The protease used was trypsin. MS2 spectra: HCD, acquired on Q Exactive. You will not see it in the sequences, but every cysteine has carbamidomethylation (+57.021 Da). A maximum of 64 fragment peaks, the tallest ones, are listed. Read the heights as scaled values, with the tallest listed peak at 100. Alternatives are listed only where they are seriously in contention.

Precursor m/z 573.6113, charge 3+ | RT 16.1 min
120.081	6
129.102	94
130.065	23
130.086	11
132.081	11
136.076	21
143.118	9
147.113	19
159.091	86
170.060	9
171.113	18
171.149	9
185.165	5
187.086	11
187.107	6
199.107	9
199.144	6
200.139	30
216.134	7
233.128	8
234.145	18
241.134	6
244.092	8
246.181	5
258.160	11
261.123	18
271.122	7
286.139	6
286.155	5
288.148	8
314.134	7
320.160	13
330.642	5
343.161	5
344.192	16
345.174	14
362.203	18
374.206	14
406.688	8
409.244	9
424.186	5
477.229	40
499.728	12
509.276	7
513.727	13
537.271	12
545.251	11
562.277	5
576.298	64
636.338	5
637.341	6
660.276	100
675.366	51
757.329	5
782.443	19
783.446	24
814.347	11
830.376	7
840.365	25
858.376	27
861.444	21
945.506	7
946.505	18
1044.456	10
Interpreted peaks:
m/z 147.113: y1 +K
m/z 234.145: y2 +S
m/z 362.203: y3 +Q
m/z 477.229: y4 +D
m/z 576.298: y5 +V
m/z 675.366: y6 +V
m/z 861.444: y7 +W
m/z 288.148: b2 +MR
m/z 545.251: b4 +QE
m/z 660.276: b5 +D
m/z 330.642: b5++
m/z 757.329: b6 +P
m/z 858.376: b7 +T
m/z 1044.456: b8 +W
m/z 129.102: y1-H2O
m/z 130.086: y1-NH3
m/z 216.134: y2-H2O
m/z 344.192: y3-H2O
m/z 345.174: y3-NH3
m/z 271.122: b2-NH3
m/z 840.365: b7-H2O
m/z 513.727: b8-H2O++
m/z 830.376: a7
m/z 171.113: int. PT-CO
m/z 171.149: int. VV-CO
m/z 199.107: int. PT
m/z 199.144: int. VV
m/z 244.092: int. DQ
m/z 258.160: int. WV-CO
m/z 286.155: int. WV
m/z 314.134: int. DPT
m/z 343.161: int. VDQ
m/z 159.091: W immonium
Peptide call: MRQEDPTWVVDQSK
Match confidence: 0.99
Molecular formula: C73H115N21O25S; Monoisotopic mass: 1717.8094 Da; Bonds covered: 11 of 13; Observed mass: 1717.812 Da; Stretches of unproven order: M1-R2, Q3-E4